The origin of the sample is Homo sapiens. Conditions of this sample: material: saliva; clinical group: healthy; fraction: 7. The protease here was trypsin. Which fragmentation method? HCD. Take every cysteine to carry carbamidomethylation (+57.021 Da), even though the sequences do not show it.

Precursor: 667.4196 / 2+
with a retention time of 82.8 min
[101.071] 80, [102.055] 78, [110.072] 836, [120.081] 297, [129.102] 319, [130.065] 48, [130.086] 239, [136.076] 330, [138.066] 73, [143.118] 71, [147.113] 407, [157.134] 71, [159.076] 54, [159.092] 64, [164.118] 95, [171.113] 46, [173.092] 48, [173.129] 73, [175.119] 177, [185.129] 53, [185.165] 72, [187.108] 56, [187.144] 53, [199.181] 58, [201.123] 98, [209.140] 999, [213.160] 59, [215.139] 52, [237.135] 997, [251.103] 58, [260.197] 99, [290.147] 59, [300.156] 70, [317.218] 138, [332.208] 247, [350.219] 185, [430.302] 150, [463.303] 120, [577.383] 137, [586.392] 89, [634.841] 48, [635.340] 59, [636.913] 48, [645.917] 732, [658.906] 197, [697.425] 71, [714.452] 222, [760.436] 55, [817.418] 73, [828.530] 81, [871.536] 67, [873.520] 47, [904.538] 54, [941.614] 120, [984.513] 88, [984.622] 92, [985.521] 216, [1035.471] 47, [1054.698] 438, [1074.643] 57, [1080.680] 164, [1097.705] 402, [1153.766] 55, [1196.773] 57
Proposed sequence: HVLLRQ[Deamidated]GVLGIK (moderate, 70%); alternatively HVLLR[Deamidated]QGVLGIK (very weak, 25%)
Taxon: Homo sapiens
Observed mass: 1332.825 Da
Fragment ions for the first candidate: 147.113 = y1, 260.197 = y2, 317.218 = y3, 430.302 = y4, 586.392 = y6, 871.536 = y8, 984.622 = y9, 1097.705 = y10, 1196.773 = y11, 237.135 = b2, 350.219 = b3, 463.303 = b4, 904.538 = b8, 1074.643 = b10, 129.102 = y1-18, 130.086 = y1-17, 1080.680 = y10-17, 332.208 = b3-18, 209.140 = a2, 658.906 = precursor-17(2+), 143.118 = int LG-28, 171.113 = int LG, 185.165 = int VL-28, 213.160 = int VL, 110.072 = immonium H